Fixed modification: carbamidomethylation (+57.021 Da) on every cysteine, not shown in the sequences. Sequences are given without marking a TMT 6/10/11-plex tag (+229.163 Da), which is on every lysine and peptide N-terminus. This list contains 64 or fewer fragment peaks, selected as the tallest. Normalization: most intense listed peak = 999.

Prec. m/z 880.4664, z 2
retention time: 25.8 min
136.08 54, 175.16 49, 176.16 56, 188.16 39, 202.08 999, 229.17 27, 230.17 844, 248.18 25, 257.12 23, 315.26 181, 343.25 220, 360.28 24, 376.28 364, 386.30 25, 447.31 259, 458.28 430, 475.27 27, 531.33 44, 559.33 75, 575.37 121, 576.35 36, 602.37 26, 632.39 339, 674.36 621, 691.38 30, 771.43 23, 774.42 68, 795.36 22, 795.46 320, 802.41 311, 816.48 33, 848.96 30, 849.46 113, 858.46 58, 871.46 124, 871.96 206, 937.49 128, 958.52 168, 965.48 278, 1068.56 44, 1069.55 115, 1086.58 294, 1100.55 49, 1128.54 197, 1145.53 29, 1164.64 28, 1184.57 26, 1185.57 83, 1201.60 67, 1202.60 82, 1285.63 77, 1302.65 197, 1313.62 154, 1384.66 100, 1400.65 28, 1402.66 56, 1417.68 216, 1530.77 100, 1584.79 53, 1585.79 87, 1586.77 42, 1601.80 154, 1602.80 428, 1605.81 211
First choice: IDTDQYYGQAK
Match confidence: 99%
Alternative assignments: none
Formula: C73[13C]8H124N16[15N]2O25
Calculated mass: 1758.9194 Da
Share of listed intensity explained: 70%
Bonds covered: 10 of 10
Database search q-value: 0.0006
Order not shown by the fragments: none
Marked peaks: y1 = 376.28; y2 = 447.31; y3 = 575.37; y4 = 632.39; y5 = 795.46; y6 = 958.52; y7 = 1086.58; y8 = 1201.60; y9 = 1302.65; y10 = 1417.68; b1 = 343.25; b2 = 458.28; b3 = 559.33; b4 = 674.36; b5 = 802.41; b6 = 965.48; b7 = 1128.54; b8 = 1185.57; b9 = 1313.62; b10 = 1384.66; y7-NH3 = 1069.55; y8-NH3 = 1184.57; y9-NH3 = 1285.63; y10-NH3 = 1400.65; a1 = 315.26; a3 = 531.33; a5 = 774.42; a6 = 937.49; a7 = 1100.55; precursor-H2O(2+) = 871.46; precursor-NH3(2+) = 871.96; int GQA = 257.12; immonium Y = 136.08; tag ion = 230.17; y8 13C = 1202.60

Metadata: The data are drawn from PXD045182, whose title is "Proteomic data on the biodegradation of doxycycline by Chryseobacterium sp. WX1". The sample was obtained from Chryseobacterium sp. P567. Sample conditions: strain: WX1; material: cells; time: 24 h; medium: doxycycline degradation medium. The peptides come from proteins digested with trypsin. These are HCD spectra acquired on Orbitrap Exploris 480.